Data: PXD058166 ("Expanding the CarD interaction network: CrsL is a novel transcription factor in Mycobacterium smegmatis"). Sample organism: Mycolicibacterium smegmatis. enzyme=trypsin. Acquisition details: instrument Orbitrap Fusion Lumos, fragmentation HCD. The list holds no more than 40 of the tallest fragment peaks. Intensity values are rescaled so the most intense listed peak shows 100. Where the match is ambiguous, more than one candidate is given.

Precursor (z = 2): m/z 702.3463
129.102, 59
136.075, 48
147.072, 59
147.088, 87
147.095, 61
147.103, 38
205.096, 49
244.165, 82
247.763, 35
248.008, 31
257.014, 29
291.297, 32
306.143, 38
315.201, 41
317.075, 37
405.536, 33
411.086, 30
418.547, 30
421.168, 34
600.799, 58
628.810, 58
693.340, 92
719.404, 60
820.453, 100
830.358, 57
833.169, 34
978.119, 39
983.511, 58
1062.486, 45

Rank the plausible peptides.
FGTDYTFEKAPK, probability 0.99

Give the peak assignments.
y1-H2O+ 129.102
immonium Y 136.075
b2+ 205.096
y2+ 244.165
b3+ 306.143
y3+ 315.201
b4+ 421.168
y11++ 628.810
prec-H2O++ 693.340
y6+ 719.404
y7+ 820.453
y8+ 983.511